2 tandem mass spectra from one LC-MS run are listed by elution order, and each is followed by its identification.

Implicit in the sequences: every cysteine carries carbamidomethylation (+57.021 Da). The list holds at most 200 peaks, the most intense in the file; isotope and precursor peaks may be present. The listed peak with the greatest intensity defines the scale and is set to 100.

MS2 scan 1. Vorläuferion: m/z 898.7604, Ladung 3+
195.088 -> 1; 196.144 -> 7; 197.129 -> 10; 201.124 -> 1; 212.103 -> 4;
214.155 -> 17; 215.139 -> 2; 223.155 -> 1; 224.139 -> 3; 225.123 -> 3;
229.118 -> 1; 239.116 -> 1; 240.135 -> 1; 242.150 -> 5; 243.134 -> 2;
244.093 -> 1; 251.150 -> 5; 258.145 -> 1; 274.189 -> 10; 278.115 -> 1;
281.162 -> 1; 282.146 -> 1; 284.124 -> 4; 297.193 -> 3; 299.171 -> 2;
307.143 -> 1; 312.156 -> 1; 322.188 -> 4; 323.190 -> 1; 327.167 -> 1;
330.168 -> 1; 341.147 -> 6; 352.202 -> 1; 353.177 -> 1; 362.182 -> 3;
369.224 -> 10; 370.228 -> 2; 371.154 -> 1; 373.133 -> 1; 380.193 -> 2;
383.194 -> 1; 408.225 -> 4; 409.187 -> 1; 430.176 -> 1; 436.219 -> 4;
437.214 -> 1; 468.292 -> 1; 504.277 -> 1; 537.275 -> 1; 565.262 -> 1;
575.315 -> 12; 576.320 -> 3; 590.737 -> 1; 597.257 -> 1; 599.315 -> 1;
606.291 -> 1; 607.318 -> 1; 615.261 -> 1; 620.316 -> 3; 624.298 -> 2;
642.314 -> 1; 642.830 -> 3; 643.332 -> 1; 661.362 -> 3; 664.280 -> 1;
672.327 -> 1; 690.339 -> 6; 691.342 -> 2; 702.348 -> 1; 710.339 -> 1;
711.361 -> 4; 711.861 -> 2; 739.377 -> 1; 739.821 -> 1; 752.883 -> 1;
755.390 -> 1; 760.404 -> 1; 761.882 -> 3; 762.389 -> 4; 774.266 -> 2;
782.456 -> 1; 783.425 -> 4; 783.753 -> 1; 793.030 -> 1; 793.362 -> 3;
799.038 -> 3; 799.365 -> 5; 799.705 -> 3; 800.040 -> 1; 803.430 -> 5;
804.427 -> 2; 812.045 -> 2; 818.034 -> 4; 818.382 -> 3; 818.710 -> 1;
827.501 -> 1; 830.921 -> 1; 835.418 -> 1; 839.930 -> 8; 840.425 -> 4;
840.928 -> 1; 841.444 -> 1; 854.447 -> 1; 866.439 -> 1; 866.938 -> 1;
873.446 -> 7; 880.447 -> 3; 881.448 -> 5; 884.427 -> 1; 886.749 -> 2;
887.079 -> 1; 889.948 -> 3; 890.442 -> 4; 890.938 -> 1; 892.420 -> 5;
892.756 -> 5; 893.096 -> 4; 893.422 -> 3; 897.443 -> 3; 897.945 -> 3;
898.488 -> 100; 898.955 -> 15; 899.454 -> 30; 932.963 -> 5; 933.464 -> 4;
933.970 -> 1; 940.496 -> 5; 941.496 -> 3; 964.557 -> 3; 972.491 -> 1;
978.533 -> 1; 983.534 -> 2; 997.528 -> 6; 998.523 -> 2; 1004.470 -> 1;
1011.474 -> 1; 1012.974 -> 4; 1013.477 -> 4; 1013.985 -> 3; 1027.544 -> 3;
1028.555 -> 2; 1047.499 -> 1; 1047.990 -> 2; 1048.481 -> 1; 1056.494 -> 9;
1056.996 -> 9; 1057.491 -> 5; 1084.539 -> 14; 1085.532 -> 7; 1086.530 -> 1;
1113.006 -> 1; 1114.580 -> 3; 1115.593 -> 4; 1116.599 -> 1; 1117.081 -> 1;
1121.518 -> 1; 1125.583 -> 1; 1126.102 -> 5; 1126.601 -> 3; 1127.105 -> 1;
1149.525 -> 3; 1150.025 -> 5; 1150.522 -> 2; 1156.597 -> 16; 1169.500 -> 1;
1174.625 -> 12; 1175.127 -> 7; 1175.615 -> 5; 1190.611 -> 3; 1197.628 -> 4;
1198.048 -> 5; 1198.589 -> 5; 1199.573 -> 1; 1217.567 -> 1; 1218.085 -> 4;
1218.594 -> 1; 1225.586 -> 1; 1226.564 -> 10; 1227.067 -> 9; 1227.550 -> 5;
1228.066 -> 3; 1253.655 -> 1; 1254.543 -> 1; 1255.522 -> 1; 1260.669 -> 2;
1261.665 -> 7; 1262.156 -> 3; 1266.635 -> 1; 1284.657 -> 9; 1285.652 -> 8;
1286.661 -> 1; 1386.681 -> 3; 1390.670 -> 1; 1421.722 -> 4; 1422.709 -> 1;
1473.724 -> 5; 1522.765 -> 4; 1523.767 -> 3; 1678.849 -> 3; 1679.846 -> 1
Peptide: QIGPGESCADGVTHSISGHIDATEVR picked at isotope +1
Conf.: confident, 99%
Marked peaks: 274.189 is y2; 504.277 is y4; 575.315 is y5; 690.339 is y6; 803.430 is y7; 940.496 is y8; 1084.539 is y10; 1197.628 is y11; 599.315 is y11²⁺; 1284.657 is y12; 642.830 is y12²⁺; 1421.722 is y13; 711.361 is y13²⁺; 1522.765 is y14; 761.882 is y14²⁺; 1678.849 is y16; 839.930 is y16²⁺; 932.963 is y18²⁺; 1012.974 is y19²⁺; 1056.494 is y20²⁺; 1149.525 is y22²⁺; 1198.048 is y23²⁺; 799.038 is y23³⁺; 1226.564 is y24²⁺; 242.150 is b2; 299.171 is b3; 672.327 is y6-H2O; 1266.635 is y12-H2O; 702.348 is y13-H2O²⁺; 752.883 is y14-H2O²⁺; 830.921 is y16-H2O²⁺; 1004.470 is y19-NH3²⁺; 1047.499 is y20-H2O²⁺; 1047.990 is y20-NH3²⁺; 1217.567 is y24-H2O²⁺; 224.139 is b2-H2O; 225.123 is b2-NH3; 281.162 is b3-H2O; 282.146 is b3-NH3; 436.219 is b5-NH3; 565.262 is b6-NH3; 1254.543 is b13-H2O; 1255.522 is b13-NH3; 739.821 is b15-H2O²⁺; 214.155 is a2; 892.420 is p-H2O³⁺; 195.088 is int. GH; 201.124 is int. VT; 212.103 is int. GPG; 223.155 is int. HI-CO; 229.118 is int. ID; 239.116 is int. TH; 240.135 is int. GVT-H2O; 244.093 is int. ADG; 251.150 is int. HI; 258.145 is int. GVT; 284.124 is int. PGE; 312.156 is int. TEV-H2O; 330.168 is int. TEV; 341.147 is int. GPGE; 371.154 is int. PGES; 437.214 is int. HIDA; 576.320 is y5 isotope; 643.332 is y12²⁺ isotope; 691.342 is y6 isotope; 711.861 is y13²⁺ isotope; 762.389 is y14²⁺ isotope; 804.427 is y7 isotope; 840.425 is y16²⁺ isotope; 840.928 is y16²⁺ 2nd isotope; 892.756 is p-H2O³⁺ isotope; 893.096 is p-H2O³⁺ 2nd isotope; 933.464 is y18²⁺ isotope; 933.970 is y18²⁺ 2nd isotope; 941.496 is y8 isotope; 1013.477 is y19²⁺ isotope; 1013.985 is y19²⁺ 2nd isotope; 1056.996 is y20²⁺ isotope; 1057.491 is y20²⁺ 2nd isotope; 1150.025 is y22²⁺ isotope; 1150.522 is y22²⁺ 2nd isotope; 1227.067 is y24²⁺ isotope; 1285.652 is y12 isotope; 1286.661 is y12 2nd isotope; 1523.767 is y14 isotope; 1679.846 is y16 isotope

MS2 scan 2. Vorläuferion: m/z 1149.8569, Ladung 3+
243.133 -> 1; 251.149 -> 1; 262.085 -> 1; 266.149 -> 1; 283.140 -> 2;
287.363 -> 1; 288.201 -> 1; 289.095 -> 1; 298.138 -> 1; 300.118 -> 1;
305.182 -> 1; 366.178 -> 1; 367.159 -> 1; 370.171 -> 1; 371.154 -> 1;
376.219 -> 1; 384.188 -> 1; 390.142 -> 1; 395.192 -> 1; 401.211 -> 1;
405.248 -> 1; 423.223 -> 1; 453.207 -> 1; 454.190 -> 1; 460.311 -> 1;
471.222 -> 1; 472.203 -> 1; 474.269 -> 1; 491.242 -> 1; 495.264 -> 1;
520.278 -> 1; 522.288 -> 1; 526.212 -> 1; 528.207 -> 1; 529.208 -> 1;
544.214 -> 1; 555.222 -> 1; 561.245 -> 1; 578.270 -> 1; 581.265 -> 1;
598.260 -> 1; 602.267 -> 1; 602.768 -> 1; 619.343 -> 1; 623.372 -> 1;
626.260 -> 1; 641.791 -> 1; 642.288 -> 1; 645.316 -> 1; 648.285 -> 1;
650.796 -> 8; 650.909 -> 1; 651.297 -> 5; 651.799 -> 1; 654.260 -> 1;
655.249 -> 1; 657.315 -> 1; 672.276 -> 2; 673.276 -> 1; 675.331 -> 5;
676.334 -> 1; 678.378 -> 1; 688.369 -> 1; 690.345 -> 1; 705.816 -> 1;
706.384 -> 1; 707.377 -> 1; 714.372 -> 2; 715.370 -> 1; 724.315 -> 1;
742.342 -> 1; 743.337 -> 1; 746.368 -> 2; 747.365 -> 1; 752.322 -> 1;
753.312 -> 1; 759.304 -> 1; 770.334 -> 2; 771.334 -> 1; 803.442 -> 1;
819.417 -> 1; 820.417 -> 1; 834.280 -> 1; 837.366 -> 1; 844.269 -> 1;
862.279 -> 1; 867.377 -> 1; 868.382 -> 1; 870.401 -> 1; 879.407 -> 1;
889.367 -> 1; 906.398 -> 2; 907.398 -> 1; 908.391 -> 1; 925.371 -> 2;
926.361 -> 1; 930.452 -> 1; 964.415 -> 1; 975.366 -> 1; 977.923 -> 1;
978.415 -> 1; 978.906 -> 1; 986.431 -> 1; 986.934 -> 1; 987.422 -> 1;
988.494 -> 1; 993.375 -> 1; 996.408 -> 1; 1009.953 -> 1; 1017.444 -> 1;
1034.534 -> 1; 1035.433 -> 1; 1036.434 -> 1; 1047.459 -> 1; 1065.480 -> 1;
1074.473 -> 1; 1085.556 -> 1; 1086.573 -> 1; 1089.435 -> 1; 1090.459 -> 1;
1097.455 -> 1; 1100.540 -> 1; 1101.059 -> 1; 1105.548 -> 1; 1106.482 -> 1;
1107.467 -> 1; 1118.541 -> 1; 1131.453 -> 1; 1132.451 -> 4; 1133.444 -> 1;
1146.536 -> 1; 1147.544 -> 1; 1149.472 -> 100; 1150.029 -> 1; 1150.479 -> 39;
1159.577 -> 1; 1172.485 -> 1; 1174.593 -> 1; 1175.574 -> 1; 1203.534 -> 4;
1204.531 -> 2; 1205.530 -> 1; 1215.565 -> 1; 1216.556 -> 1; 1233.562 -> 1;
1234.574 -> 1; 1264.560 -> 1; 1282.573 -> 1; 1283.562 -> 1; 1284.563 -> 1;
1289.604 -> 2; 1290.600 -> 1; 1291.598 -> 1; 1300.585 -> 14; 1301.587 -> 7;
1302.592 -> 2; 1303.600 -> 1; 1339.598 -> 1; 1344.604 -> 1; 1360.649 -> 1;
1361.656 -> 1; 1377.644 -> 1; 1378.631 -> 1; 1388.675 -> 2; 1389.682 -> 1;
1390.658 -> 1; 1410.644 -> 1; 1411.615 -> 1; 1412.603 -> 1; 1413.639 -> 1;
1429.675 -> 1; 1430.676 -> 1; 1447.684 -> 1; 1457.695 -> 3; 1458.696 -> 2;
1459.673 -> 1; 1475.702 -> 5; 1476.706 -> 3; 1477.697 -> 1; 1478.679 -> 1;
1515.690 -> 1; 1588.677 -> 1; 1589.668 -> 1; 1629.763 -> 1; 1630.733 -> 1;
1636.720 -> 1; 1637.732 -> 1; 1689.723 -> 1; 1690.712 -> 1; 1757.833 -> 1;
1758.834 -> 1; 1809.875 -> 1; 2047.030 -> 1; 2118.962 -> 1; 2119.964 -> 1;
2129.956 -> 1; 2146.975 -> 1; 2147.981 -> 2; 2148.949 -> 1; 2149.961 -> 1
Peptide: LESESSHPPPLDVSPGQTCQPPAECAPSDATGK picked at isotope +1
Conf.: confident, 99%
Marked peaks: 305.182 is y3; 376.219 is y4; 491.242 is y5; 675.331 is y7; 746.368 is y8; 906.398 is y9; 1035.433 is y10; 1106.482 is y11; 1203.534 is y12; 602.267 is y12²⁺; 1300.585 is y13; 650.796 is y13²⁺; 1588.677 is y15; 1689.723 is y16; 986.431 is y19²⁺; 243.133 is b2; 770.334 is b7; 867.377 is b8; 1289.604 is b12; 1388.675 is b13; 1475.702 is b14; 1629.763 is b16; 1757.833 is b17; 1009.953 is b19²⁺; 2146.975 is b20; 561.245 is y6-NH3; 657.315 is y7-H2O; 889.367 is y9-NH3; 1282.573 is y13-H2O; 641.791 is y13-H2O²⁺; 1410.644 is y14-H2O; 1411.615 is y14-NH3; 705.816 is y14-H2O²⁺; 977.923 is y19-NH3²⁺; 1233.562 is y24-NH3²⁺; 752.322 is b7-H2O; 1457.695 is b14-H2O; 2129.956 is b20-NH3; 1065.480 is b20-NH3²⁺; 742.342 is a7; 262.085 is int. TC; 266.149 is int. PPA; 283.140 is int. PGQ; 289.095 is int. CQ; 298.138 is int. PAE; 300.118 is int. PSD; 370.171 is int. SPGQ; 371.154 is int. APSD; 384.188 is int. PGQT; 390.142 is int. QTC; 395.192 is int. PPAE; 405.248 is int. PPPL; 423.223 is int. PPLD; 472.203 is int. PSDAT; 520.278 is int. PPPLD; 529.208 is int. PAECA; 555.222 is int. PPAEC; 619.343 is int. PPPLDV; 626.260 is int. PPAECA; 672.276 is int. PGQTCQ; 602.768 is y12²⁺ isotope; 642.288 is y13-H2O²⁺ isotope; 651.297 is y13²⁺ isotope; 651.799 is y13²⁺ 2nd isotope; 673.276 is int. PGQTCQ isotope; 676.334 is y7 isotope; 747.365 is y8 isotope; 771.334 is b7 isotope; 868.382 is b8 isotope; 907.398 is y9 isotope; 986.934 is y19²⁺ isotope; 1036.434 is y10 isotope; 1204.531 is y12 isotope; 1205.530 is y12 2nd isotope; 1290.600 is b12 isotope; 1291.598 is b12 2nd isotope; 1301.587 is y13 isotope; 1302.592 is y13 2nd isotope; 1303.600 is y13 3rd isotope; 1389.682 is b13 isotope; 1458.696 is b14-H2O isotope; 1476.706 is b14 isotope; 1477.697 is b14 2nd isotope; 1589.668 is y15 isotope; 1690.712 is y16 isotope; 1758.834 is b17 isotope; 2147.981 is b20 isotope

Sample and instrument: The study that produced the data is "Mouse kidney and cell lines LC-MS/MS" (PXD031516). Organism: Mus musculus. Conditions of this sample: genotype: wild type. Digestion: trypsin. Fragmentation | HCD.